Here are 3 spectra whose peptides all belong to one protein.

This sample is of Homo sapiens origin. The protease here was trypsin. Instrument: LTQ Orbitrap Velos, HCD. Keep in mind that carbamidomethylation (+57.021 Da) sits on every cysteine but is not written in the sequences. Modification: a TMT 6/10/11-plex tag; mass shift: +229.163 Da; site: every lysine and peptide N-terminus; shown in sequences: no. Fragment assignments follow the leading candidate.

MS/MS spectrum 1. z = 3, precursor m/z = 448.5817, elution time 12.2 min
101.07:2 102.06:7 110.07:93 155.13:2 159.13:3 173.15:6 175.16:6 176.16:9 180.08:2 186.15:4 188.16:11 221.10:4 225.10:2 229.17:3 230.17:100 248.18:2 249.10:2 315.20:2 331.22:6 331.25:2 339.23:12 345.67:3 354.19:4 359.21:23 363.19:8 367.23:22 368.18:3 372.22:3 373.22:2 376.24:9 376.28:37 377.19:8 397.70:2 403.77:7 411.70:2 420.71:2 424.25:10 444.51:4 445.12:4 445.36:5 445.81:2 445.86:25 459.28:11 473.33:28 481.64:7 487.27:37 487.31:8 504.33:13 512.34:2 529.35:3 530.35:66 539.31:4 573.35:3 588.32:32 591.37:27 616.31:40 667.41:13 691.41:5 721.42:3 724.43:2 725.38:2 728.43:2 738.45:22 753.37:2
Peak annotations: 376.28 = y1, 504.33 = y2, 591.37 = y3, 728.43 = y4, 359.21 = b1, 487.27 = b2, 616.31 = b3, 753.37 = b4, 377.19 = b4++, 420.71 = b5++, 487.31 = y2-NH3, 573.35 = y3-H2O, 368.18 = b4-H2O++, 411.70 = b5-H2O++, 331.22 = a1, 459.28 = a2, 588.32 = a3, 725.38 = a4, 225.10 = int. HS, 101.07 = imm. Q, 102.06 = imm. E, 110.07 = imm. H, 230.17 = intact tag
Best match: EQEHSQK
Match probability: 99%

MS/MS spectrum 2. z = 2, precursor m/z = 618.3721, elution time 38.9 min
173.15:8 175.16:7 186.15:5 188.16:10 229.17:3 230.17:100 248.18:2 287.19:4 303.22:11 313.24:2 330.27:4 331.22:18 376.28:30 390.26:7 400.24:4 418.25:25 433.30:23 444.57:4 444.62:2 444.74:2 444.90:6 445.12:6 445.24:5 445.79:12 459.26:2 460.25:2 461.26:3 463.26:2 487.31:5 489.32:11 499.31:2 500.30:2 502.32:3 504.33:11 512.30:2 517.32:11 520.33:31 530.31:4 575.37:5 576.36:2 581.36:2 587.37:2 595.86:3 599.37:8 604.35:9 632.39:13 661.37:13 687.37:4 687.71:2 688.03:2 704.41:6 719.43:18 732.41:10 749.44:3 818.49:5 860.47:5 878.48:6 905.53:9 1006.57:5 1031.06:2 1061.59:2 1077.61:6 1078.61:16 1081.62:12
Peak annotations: 376.28 = y1, 504.33 = y2, 575.37 = y3, 632.39 = y4, 719.43 = y5, 818.49 = y6, 905.53 = y7, 331.22 = b1, 418.25 = b2, 517.32 = b3, 604.35 = b4, 661.37 = b5, 732.41 = b6, 860.47 = b7, 487.31 = y2-NH3, 400.24 = b2-H2O, 499.31 = b3-H2O, 303.22 = a1, 390.26 = a2, 489.32 = a3, 576.36 = a4, 704.41 = a6, 230.17 = intact tag
Best match: TSVSGAQK
Match probability: 99%

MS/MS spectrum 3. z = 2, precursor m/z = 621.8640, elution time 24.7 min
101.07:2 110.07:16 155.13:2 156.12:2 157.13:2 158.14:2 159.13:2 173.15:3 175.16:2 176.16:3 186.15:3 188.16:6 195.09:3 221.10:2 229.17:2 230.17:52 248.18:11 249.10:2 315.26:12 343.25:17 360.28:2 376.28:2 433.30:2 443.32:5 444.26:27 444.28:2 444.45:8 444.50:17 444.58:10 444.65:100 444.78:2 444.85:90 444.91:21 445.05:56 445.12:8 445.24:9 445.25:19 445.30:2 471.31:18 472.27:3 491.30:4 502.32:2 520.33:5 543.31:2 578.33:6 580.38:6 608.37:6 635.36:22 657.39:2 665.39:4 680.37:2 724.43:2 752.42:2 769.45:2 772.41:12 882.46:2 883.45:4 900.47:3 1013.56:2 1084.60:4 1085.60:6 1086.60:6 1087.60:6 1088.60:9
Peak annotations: 491.30 = y2, 578.33 = y3, 635.36 = y4, 772.41 = y5, 900.47 = y6, 343.25 = b1, 471.31 = b2, 608.37 = b3, 665.39 = b4, 752.42 = b5, 882.46 = y6-H2O, 883.45 = y6-NH3, 315.26 = a1, 443.32 = a2, 580.38 = a3, 724.43 = a5, 502.32 = int. GSK, 101.07 = imm. Q, 110.07 = imm. H, 230.17 = intact tag
Best match: LQHGSKD
Match probability: 98%

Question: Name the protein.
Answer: Semenogelin-1 (SEMG1, P04279).

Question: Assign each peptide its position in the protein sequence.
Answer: TSVSGAQK (176-183), LQHGSKD (246-252), EQEHSQK (336-342).

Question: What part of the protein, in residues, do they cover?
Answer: 5% of the protein: 22 of 462 residues.